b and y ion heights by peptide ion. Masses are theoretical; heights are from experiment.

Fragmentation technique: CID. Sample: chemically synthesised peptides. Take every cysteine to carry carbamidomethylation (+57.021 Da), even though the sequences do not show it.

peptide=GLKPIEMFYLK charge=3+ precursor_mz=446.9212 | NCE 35
147.113 / 2 "y1"; 171.113 / 14 "b2"; 212.134 / 1 "y3^2"; 255.176 / 3 "b5^2"; 260.197 / 5 "y2"; 285.668 / 13 "y4^2"; 299.208 / 2 "b3"; 319.697 / 56 "b6^2"; 351.188 / 46 "y5^2"; 385.217 / 17 "b7^2";
396.261 / 2 "b4"; 415.709 / 10 "y6^2"; 423.260 / 31 "y3"; 458.752 / 8 "b8^2"; 509.345 / 25 "b5"; 520.778 / 5 "y8^2"; 540.283 / 4 "b9^2"; 570.329 / 62 "y4"; 584.825 / 100 "y9^2"; 596.825 / 4 "b10^2";
638.387 / 60 "b6"; 641.367 / 5 "y10^2"; 701.369 / 71 "y5"; 769.428 / 11 "b7"; 830.412 / 5 "y6"; 916.496 / 1 "b8"; 943.496 / 1 "y7"; 1040.548 / 1 "y8"; 1079.559 / 1 "b9"

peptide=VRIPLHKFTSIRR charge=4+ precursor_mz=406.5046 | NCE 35
166.114 / 1 "y2^2"; 175.119 / 7 "y1"; 185.134 / 1 "b3^2"; 211.466 / 1 "y5^3"; 222.656 / 1 "y3^2"; 233.660 / 3 "b4^2"; 239.490 / 3 "b6^3"; 256.177 / 3 "b2"; 260.489 / 1 "y6^3"; 266.172 / 2 "y4^2";
290.202 / 1 "b5^2"; 303.187 / 2 "y7^3"; 316.696 / 4 "y5^2"; 331.212 / 1 "b8^3"; 331.220 / 1 "y2"; 348.874 / 44 "y8^3"; 358.732 / 13 "b6^2"; 369.261 / 13 "b3"; 386.568 / 2 "y9^3"; 390.230 / 40 "y6^2";
393.905 / 2 "b10^3"; 418.919 / 4 "y10^3"; 422.779 / 12 "b7^2"; 431.599 / 1 "b11^3"; 444.304 / 1 "y3"; 454.277 / 100 "y7^2"; 456.614 / 5 "y11^3"; 466.314 / 1 "b4"; 483.633 / 8 "b12^3"; 496.314 / 3 "b8^2";
508.648 / 1 "y12^3"; 522.807 / 21 "y8^2"; 531.336 / 1 "y4"; 546.837 / 1 "b9^2"; 579.349 / 40 "y9^2"; 579.398 / 40 "b5"; 590.353 / 1 "b10^2"; 627.875 / 3 "y10^2"; 632.384 / 1 "y5"; 646.896 / 1 "b11^2";
684.417 / 1 "y11^2"; 716.457 / 8 "b6"; 762.468 / 1 "y12^2"; 779.452 / 1 "y6"; 844.552 / 1 "b7"; 907.547 / 1 "y7"

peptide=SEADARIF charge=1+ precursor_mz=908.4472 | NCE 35
279.170 / 1 "y2"; 288.119 / 1 "b3"; 403.146 / 1 "b4"; 435.271 / 1 "y3"; 474.183 / 1 "b5"; 506.309 / 100 "y4"; 621.336 / 2 "y5"; 630.284 / 23 "b6"; 692.373 / 22 "y6"; 743.368 / 11 "b7";
821.415 / 1 "y7"

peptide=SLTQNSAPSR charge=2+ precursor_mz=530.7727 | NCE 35
175.119 / 1 "y1"; 201.123 / 9 "b2"; 262.151 / 2 "y2"; 302.171 / 7 "b3"; 316.162 / 1 "y6^2"; 359.204 / 88 "y3"; 380.191 / 4 "y7^2"; 430.715 / 100 "y8^2"; 487.257 / 1 "y9^2"; 517.273 / 22 "y5";
544.273 / 7 "b5"; 631.305 / 39 "b6"; 631.316 / 39 "y6"; 702.342 / 23 "b7"; 759.374 / 17 "y7"; 799.394 / 1 "b8"; 860.422 / 28 "y8"; 886.427 / 2 "b9"